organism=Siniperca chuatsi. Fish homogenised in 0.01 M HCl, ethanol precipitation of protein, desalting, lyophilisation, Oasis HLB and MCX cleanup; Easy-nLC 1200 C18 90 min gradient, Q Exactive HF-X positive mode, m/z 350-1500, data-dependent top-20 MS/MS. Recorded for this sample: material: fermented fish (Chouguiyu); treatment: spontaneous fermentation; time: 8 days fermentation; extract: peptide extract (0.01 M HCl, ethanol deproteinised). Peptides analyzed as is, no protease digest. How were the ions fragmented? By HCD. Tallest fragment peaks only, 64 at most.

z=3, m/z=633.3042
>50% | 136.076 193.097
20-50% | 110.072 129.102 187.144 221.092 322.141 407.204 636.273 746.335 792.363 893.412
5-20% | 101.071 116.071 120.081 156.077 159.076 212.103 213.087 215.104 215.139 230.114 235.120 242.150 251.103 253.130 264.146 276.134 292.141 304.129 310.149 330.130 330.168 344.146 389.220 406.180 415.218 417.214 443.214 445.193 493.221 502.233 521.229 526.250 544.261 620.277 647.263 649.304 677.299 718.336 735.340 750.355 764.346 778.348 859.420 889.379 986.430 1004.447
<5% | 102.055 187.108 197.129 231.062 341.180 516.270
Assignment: GYTLDDVIQTGVDNPGHP
Posterior probability: 99%
Mods: none
Theoretical neutral mass: 1896.8854 Da
Precursor error: +2.8 ppm
Cleavages seen: 11 of 17
Protein: creatine kinase (C7ASM1)
Residues: 50-67
Residues the ladder does not order: G1-Y2, L4-V7, I8-Q9, D13-N14
Peaks accounted for: imm(Q) at 101.071 | imm(H) at 110.072 | y1 at 116.071 | imm(Y) at 136.076 | internal-TG at 159.076 | internal-DV-CO at 187.108 | internal-TL-CO at 187.144 | a2 at 193.097 | internal-TL-H2O at 197.129 | internal-NP at 212.103 | internal-DV at 215.104 | internal-TL at 215.139 | b2 at 221.092 | internal-QT at 230.114 | internal-DD at 231.062 | y2-H2O at 235.120 | internal-IQ at 242.150 | y2 at 253.130 | y3-H2O at 292.141 | b3-H2O at 304.129 | y3 at 310.149 | b3 at 322.141 | internal-DDV at 330.130 | internal-TLD at 330.168 | internal-LDD at 344.146 | internal-NPGH at 406.180 | y4 at 407.204 | b4-H2O at 417.214 | internal-LDDV at 443.214 | internal-TLDD at 445.193 | y10-H2O++ at 502.233 | y6 at 636.273 | b6-H2O at 647.263 | y7 at 735.340 | b7-H2O at 746.335 | b7 at 764.346 | y8 at 792.363 | b8-H2O at 859.420 | y9 at 893.412 | y10-NH3 at 1004.447